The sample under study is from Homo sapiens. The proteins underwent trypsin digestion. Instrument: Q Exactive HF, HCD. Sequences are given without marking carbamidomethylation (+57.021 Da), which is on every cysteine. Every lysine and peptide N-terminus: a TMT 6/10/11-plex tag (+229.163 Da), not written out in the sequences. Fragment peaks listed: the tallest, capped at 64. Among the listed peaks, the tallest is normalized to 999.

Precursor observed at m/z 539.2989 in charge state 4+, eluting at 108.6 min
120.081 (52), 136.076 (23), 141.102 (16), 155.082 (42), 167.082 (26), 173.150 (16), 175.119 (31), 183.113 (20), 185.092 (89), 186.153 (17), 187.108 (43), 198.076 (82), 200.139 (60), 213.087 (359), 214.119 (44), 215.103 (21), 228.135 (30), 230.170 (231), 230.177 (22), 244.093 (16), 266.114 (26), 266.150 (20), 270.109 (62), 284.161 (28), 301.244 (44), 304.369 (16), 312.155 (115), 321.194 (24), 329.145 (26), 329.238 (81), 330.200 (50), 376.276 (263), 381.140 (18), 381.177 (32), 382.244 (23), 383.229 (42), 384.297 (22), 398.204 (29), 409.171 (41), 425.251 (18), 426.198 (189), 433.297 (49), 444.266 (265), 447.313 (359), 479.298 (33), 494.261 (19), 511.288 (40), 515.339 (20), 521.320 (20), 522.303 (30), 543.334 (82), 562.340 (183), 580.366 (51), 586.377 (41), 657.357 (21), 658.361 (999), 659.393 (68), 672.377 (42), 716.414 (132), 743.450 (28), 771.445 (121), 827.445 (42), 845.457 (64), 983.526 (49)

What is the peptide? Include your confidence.
VDVDIPDVNIEGPDAK
Confidence: 98%

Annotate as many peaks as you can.
658.361 b(4)
213.087 int. PD
447.313 y(2)
444.266 b(2)
376.276 y(1)
230.170 tag ion
426.198 int. PDVN
562.340 y(3)
716.414 y(5)
771.445 b(5)
312.155 int. PDV
185.092 int. PD-CO
543.334 b(3)
329.238 b(1)
659.393 y(4)
845.457 y(6)
270.109 int. GPD
200.139 int. NI-CO
330.200 y(4)++
983.526 b(7)
214.119 int. VN
301.244 a(1)
187.108 int. DV-CO
155.082 int. GP
827.445 y(6)-H2O
228.135 int. NI
743.450 a(5)
329.145 int. DVN
321.194 y(4)-H2O++
215.103 int. DV
515.339 a(3)

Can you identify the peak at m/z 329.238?
The peak at m/z 329.238 is assigned to b(1), which represents the first residue (V), charge 1+.

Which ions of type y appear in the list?
y1, y2, y3, y4, y5 and y6.

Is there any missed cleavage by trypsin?
The peptide contains none.

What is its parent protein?
Neuroblast differentiation-associated protein AHNAK (AHNAK, Q09666), residues 4816 to 4831.